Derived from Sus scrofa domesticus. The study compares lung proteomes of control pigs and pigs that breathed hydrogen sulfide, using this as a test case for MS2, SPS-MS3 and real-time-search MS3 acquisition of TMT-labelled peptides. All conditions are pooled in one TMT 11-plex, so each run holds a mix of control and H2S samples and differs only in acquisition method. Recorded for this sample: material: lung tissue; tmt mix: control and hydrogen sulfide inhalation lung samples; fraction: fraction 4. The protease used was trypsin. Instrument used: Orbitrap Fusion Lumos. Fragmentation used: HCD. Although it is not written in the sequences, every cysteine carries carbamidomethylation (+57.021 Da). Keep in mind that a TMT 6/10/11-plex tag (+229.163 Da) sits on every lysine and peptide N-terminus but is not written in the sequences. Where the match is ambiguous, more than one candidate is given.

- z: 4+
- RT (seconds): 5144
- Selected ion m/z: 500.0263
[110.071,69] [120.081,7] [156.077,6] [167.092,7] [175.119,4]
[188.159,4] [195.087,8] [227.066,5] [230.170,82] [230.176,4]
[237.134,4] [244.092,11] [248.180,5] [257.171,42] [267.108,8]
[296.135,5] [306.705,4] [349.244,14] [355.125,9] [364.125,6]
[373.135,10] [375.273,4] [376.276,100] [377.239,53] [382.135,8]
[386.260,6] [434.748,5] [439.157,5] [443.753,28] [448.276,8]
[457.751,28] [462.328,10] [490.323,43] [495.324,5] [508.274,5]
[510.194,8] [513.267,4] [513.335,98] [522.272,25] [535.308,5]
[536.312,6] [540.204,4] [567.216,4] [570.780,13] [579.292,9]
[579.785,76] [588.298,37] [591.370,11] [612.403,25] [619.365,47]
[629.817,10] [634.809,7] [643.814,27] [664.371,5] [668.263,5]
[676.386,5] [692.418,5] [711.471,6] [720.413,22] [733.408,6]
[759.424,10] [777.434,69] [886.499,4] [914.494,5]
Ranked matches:
1. FLETGHEDQVVHK (confident)
PTMs: only the fixed ones
Monoisotopic mass: 1996.0784 Da
Share of listed intensity explained: 85%
Bond coverage: 12 of 12
Order taken from the database: none
Peak annotations: y1+ 376.28, y2+ 513.34, y2++ 257.17, y3+ 612.40, y3++ 306.71, y4+ 711.47, b1+ 377.24, b2+ 490.32, b3+ 619.37, b4+ 720.41, b5+ 777.43, b6+ 914.49, b6++ 457.75, b7++ 522.27, b8++ 579.79, b9++ 643.81, y2-H2O+ 495.32, b5-H2O+ 759.42, b7-H2O++ 513.27, b8-H2O++ 570.78, b9-H2O++ 634.81, a1+ 349.24, a2+ 462.33, a3+ 591.37, a4+ 692.42, a6+ 886.50, internal-GH-CO 167.09, internal-GH 195.09, internal-VH 237.13, internal-DQ 244.09, internal-HE 267.11, internal-TGH 296.14, internal-EDQ-H2O 355.13, internal-HED-H2O 364.13, internal-EDQ 373.14, internal-HED 382.14, internal-GHED 439.16, internal-HEDQ 510.19, immonium H 110.07, immonium F 120.08, tag ion 230.17